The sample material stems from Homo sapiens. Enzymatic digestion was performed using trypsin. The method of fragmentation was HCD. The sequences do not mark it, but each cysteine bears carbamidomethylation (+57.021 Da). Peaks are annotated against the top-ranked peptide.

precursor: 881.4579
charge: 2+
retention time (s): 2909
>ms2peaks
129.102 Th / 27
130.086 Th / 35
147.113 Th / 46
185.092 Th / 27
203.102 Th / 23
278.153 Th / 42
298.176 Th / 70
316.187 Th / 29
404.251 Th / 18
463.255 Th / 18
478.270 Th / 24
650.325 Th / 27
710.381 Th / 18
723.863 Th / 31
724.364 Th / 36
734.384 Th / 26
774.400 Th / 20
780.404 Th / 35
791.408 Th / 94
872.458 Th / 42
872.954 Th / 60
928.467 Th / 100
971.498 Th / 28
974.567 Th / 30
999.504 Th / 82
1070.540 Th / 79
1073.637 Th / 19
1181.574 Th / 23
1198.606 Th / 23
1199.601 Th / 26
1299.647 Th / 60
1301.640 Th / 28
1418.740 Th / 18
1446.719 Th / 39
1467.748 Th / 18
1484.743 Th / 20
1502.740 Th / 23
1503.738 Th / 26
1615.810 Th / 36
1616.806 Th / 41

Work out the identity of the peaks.
147.113 y1 | 278.153 y2 | 478.270 y4 | 734.384 y7 | 791.408 y8 | 928.467 y9 | 999.504 y10 | 1070.540 y11 | 1198.606 y12 | 1299.647 y13 | 650.325 y13^2+ | 1446.719 y14 | 723.863 y14^2+ | 780.404 y15^2+ | 203.102 b2 | 316.187 b3 | 463.255 b4 | 971.498 b9 | 1484.743 b15 | 129.102 y1-H2O | 130.086 y1-NH3 | 1181.574 y12-NH3 | 185.092 b2-H2O | 298.176 b3-H2O | 724.364 y14^2+ isotope | 1199.601 y12 isotope

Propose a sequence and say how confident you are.
TTLFTQAAHGGQASLMK (prob. 90%)

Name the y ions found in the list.
y1, y2, y4, y7, y8, y9, y10, y11, y12, y13, y14 and y15.

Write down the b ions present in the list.
b2, b3, b4, b9 and b15.